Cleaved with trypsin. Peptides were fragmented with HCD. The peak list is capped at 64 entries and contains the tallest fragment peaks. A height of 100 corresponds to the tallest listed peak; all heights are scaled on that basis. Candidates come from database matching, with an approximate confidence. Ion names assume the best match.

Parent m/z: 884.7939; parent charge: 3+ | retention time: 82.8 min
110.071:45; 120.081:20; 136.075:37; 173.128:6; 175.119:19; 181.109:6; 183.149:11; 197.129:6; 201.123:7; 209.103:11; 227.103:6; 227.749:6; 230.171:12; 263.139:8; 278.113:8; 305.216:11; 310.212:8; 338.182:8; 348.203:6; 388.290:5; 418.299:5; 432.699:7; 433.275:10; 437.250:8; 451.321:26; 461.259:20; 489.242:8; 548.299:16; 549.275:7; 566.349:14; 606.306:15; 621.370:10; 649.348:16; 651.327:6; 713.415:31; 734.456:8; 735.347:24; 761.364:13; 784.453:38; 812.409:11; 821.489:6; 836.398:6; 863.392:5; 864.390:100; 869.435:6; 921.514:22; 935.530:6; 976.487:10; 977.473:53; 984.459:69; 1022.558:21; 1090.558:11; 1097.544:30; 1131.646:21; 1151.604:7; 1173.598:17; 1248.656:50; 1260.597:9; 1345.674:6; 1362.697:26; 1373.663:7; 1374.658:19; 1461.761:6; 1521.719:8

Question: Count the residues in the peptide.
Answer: Residues: 21.

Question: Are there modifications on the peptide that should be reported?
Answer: Yes, as follows: a TMTpro tag on the N-terminus.

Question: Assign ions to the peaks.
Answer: 175.119 -> y1 | 338.182 -> y2 | 437.250 -> y3 | 621.370 -> y5 | 734.456 -> y6 | 821.489 -> y7 | 935.530 -> y8 | 1022.558 -> y9 | 1151.604 -> y10 | 1248.656 -> y11 | 1362.697 -> y12 | 1461.761 -> y13 | 606.306 -> b3 | 735.347 -> b4 | 864.390 -> b5 | 977.473 -> b6 | 1090.558 -> b7 | 1345.674 -> y12-NH3 | 1173.598 -> b8-H2O | 836.398 -> a5 | 173.128 -> internal-TV-CO | 201.123 -> internal-TV | 227.103 -> internal-PE | 263.139 -> internal-VY | 136.075 -> imm. Y | 305.216 -> tag ion

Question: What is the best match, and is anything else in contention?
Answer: [TMTpro]-GEDEELLTVNPESNSLALVYR (very strong)

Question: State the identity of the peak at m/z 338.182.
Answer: The peak at m/z 338.182 is assigned to y2, which represents the last 2 residues (YR), charge 1+.

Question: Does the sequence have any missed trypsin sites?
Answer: Missed sites: 0.